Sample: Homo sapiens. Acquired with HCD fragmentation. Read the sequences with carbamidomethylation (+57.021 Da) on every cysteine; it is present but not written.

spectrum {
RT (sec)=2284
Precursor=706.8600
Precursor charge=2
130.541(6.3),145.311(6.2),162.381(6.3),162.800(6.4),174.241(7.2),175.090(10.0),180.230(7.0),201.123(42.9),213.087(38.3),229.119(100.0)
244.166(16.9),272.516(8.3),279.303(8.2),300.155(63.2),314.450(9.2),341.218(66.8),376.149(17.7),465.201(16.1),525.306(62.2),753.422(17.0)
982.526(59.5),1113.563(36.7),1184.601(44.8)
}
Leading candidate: VEAMTQDLPSPPK
Posterior probability: 99%
Could also be: none in contention
Modifications: none
Molecular formula: C61H101N15O21S
Precursor error: +2.6 ppm
Source protein: Decapping and exoribonuclease protein (DXO, O77932)
Protein positions: 379-391
Organism: Homo sapiens
Observed mass: 1411.705 Da
Stretches of unproven order: V1-E2, T5-Q6, D7-L8, P9-S10, P12-K13
Peak identities: 244.166 (y2); 341.218 (y3); 525.306 (y5); 753.422 (y7); 982.526 (y9); 1113.563 (y10); 1184.601 (y11); 229.119 (b2); 300.155 (b3); 201.123 (a2)